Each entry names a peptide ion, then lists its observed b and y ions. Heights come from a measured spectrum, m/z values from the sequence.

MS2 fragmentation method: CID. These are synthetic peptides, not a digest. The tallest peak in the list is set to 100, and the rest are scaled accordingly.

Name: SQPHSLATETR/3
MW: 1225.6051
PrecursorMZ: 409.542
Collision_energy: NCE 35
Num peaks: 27
175.119 1 y_1
203.108 1 y_3++
216.098 23 b_2
225.608 1 b_4++
253.632 2 y_4++
269.124 1 b_5++
276.167 4 y_2
289.151 1 y_5++
325.666 2 b_6++
361.185 2 b_7++
389.209 2 y_7++
405.209 1 y_3
450.210 1 b_4
457.738 1 y_8++
476.230 2 b_9++
506.257 100 y_4
506.265 100 y_9++
526.754 1 b_10++
537.242 1 b_5
570.294 1 y_10++
577.294 4 y_5
650.326 1 b_6
690.378 1 y_6
721.363 1 b_7
777.410 1 y_7
822.410 1 b_8
951.453 1 b_9

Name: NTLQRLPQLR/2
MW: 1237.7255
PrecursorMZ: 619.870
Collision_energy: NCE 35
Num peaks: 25
175.119 5 y_1
216.098 9 b_2
288.203 9 y_2
307.174 1 b_5++
329.182 9 b_3
391.753 5 y_6++
412.243 4 b_7++
416.262 6 y_3
455.783 5 y_7++
457.241 4 b_4
476.272 8 b_8++
512.325 16 y_8++
513.314 100 y_4
532.814 5 b_9++
562.849 14 y_9++
613.342 36 b_5
626.398 51 y_5
726.426 53 b_6
782.500 3 y_6
823.478 3 b_7
910.558 2 y_7
951.537 27 b_8
1023.642 1 y_8
1064.621 59 b_9
1124.690 1 y_9

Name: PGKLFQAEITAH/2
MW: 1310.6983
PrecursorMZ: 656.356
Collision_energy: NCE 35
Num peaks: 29
227.114 8 y_2
283.176 26 b_3
321.166 1 y_6++
328.162 17 y_3
336.197 1 b_6++
385.196 1 y_7++
396.261 41 b_4
436.237 2 b_8++
441.246 20 y_4
458.730 2 y_8++
515.272 5 y_9++
543.303 36 b_10++
543.329 36 b_5
570.288 24 y_5
578.822 6 b_11++
579.319 49 y_10++
607.830 31 y_11++
641.325 44 y_6
671.388 20 b_6
742.425 20 b_7
769.384 27 y_7
871.467 23 b_8
916.452 100 y_8
984.551 31 b_9
1029.536 48 y_9
1085.599 17 b_10
1156.636 65 b_11
1157.631 42 y_10
1214.653 2 y_11

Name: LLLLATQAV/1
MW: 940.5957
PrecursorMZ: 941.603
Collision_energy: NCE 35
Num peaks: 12
317.182 1 y_3
340.259 2 b_3
418.230 2 y_4
453.344 3 b_4
489.267 4 y_5
524.381 14 b_5
602.351 5 y_6
625.428 12 b_6
715.435 6 y_7
753.487 40 b_7
824.524 100 b_8
828.519 1 y_8

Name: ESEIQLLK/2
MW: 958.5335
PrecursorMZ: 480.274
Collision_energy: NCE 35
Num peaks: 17
147.113 16 y_1
217.082 1 b_2
251.173 1 y_4++
260.197 25 y_2
307.715 1 y_5++
346.124 1 b_3
372.237 3 y_6++
373.281 48 y_3
415.753 1 y_7++
459.209 1 b_4
501.340 100 y_4
587.267 1 b_5
614.424 21 y_5
700.351 1 b_6
743.466 6 y_6
813.435 4 b_7
830.498 1 y_7

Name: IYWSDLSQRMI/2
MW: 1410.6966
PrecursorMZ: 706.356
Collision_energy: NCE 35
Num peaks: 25
263.142 4 y_2
277.155 10 b_2
317.671 1 y_5++
374.213 1 y_6++
419.243 16 y_3
463.234 5 b_3
475.242 1 y_8++
547.302 16 y_4
550.266 8 b_4
568.282 35 y_9++
575.288 97 b_9++
634.334 29 y_5
640.808 100 b_10++
649.814 10 y_10++
665.293 10 b_5
747.418 10 y_6
778.377 14 b_6
862.445 12 y_7
865.409 4 b_7
949.477 20 y_8
993.468 6 b_8
1135.556 22 y_9
1149.569 20 b_9
1280.609 4 b_10
1298.620 1 y_10

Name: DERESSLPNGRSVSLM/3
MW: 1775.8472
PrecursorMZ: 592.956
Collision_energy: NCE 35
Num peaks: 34
201.093 4 b_3++
245.077 3 b_2
263.142 4 y_2
309.130 1 b_5++
350.174 5 y_3
375.202 1 y_7++
401.178 2 b_3
409.188 4 b_7++
432.224 1 y_8++
449.243 2 y_4
457.714 2 b_8++
480.750 44 y_9++
514.736 4 b_9++
530.221 2 b_4
536.275 14 y_5
537.292 18 y_10++
543.247 15 b_10++
580.808 11 y_11++
617.253 2 b_5
621.297 5 b_11++
692.376 3 y_6
704.285 13 b_6
714.347 36 b_13++
749.397 17 y_7
757.863 15 b_14++
814.405 100 b_15++
817.369 25 b_7
831.417 3 y_15++
863.440 2 y_8
914.421 1 b_8
960.493 7 y_9
1028.464 1 b_9
1085.486 1 b_10
1241.587 1 b_11